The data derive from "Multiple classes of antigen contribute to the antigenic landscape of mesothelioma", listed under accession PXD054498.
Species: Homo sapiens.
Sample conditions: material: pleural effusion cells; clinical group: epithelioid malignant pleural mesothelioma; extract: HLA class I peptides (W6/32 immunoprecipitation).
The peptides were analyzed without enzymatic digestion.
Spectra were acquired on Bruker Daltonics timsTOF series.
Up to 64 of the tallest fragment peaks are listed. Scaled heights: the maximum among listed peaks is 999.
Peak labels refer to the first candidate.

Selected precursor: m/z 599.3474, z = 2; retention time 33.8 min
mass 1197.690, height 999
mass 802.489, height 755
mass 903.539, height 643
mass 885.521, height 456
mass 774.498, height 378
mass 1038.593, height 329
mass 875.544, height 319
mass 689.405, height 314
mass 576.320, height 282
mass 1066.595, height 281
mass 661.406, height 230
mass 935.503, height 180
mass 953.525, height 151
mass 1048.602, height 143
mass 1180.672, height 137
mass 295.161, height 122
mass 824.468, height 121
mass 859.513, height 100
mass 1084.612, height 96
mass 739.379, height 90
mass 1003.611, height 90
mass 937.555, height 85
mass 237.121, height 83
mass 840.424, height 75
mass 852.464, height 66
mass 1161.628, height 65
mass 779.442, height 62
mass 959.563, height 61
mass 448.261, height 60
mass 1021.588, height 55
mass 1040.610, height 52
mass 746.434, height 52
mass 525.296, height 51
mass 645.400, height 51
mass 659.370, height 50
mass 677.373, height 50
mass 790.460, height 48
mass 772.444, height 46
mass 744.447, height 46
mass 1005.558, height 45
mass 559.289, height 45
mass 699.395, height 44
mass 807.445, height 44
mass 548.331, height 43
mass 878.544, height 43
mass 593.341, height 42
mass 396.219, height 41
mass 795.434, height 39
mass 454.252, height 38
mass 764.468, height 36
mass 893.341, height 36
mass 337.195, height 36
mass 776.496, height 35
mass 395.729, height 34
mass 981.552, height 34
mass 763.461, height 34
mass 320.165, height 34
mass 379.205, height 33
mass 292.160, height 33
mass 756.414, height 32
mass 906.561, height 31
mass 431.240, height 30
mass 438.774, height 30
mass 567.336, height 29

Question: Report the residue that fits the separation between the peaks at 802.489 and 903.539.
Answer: The residue mass of threonine (T) is 101.048, which matches the gap of 101.050.

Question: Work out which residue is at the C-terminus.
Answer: L/I, leucine or isoleucine.

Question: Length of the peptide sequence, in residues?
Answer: Length: 9 residues.

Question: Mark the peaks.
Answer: 292.160 -> int YK | 295.161 -> y2 | 320.165 -> b2 | 396.219 -> y3 | 431.240 -> b3-NH3 | 448.261 -> b3 | 525.296 -> b8-NH3 2+ | 548.331 -> a4 | 559.289 -> b4-NH3 | 576.320 -> b4 | 661.406 -> a5 | 689.405 -> b5 | 774.498 -> a6 | 802.489 -> b6 | 875.544 -> a7 | 878.544 -> y7 | 885.521 -> b7-H2O | 903.539 -> b7 | 1038.593 -> a8 | 1048.602 -> b8-H2O | 1066.595 -> b8 | 1197.690 -> prec

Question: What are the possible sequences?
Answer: {"RYKQLLTYI": 0.99}

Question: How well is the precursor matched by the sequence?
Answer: The m/z calculates to 599.3531, so the error is -9.6 ppm.